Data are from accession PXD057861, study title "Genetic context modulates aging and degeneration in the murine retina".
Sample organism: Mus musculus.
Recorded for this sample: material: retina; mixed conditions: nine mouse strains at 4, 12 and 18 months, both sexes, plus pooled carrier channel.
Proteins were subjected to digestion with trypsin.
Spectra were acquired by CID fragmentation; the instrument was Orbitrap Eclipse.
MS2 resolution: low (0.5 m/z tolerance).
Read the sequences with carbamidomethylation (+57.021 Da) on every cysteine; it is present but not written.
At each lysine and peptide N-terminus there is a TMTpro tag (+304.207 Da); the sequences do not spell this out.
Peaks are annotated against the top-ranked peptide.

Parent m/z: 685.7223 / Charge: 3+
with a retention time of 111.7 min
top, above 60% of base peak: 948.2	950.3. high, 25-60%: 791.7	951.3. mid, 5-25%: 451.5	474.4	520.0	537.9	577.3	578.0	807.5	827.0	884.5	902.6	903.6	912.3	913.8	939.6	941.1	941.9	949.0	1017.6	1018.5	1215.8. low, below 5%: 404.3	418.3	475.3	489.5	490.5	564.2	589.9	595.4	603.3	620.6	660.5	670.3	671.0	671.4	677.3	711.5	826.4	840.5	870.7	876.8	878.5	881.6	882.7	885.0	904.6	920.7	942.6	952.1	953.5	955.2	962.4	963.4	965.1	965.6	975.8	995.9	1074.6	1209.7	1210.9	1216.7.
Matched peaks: 474.4 -> y3, 603.3 -> y4, 902.6 -> y6, 1017.6 -> y7, 404.3 -> b1, 520.0 -> b4++, 577.3 -> b5++, 791.7 -> b8++, 941.1 -> b10++, 475.3 -> y3 13C, 1018.5 -> y7 13C
Suggested sequence: VSKDDWLEWLR (0.99)
PTMs: only the fixed ones
Monoisotopic mass: 2054.1446 Da
Error: +0.2 ppm
Explained intensity: 21%
Bonds covered: 6 of 10
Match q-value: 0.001
Protein match: Serine/threonine-protein kinase mTOR (Mtor, Q9JLN9)
Observed mass: 2054.145 Da
Order not shown by the fragments: S2-D4, W6-L7, W9-L10